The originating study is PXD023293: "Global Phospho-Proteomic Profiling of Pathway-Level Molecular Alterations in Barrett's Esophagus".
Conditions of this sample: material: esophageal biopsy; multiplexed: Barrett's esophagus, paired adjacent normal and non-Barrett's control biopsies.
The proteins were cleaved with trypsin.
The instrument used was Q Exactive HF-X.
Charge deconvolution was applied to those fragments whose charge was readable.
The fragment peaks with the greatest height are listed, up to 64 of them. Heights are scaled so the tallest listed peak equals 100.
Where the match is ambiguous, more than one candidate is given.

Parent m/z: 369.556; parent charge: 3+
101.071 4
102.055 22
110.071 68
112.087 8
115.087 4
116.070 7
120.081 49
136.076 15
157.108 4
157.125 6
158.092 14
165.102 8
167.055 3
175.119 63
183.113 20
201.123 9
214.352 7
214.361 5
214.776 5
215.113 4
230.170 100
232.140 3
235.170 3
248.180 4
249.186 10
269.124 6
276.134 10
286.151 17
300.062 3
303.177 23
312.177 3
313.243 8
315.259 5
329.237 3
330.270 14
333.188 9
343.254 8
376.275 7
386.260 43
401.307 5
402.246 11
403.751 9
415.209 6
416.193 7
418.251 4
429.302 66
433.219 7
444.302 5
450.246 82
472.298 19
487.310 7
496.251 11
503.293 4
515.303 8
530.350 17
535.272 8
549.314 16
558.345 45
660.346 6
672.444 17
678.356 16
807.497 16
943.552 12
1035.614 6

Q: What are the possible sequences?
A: AK[+229.1629]EVFQR (99%)

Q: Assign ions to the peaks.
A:
175.119	y1
303.177	y2
450.246	y3
549.314	y4
678.356	y5
1035.614	y6
429.302	b2
558.345	b3
157.108	y1-H2O
158.092	y1-NH3
286.151	y2-NH3
433.219	y3-NH3
660.346	y5-H2O
401.307	a2
530.350	a3
276.134	FQ internal
487.310	K[+229.1629]E internal
101.071	Imm-Q
102.055	Imm-E
112.087	Imm-R-NH3
120.081	Imm-F
230.170	whole tag

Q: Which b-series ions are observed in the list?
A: b2 and b3.

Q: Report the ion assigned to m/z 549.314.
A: Peak at m/z 549.314, assigned y4: the last 4 residues (VFQR), charge 1+.

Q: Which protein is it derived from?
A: Guanylate-binding protein 6 (GBP6, Q6ZN66), residues 456 to 462.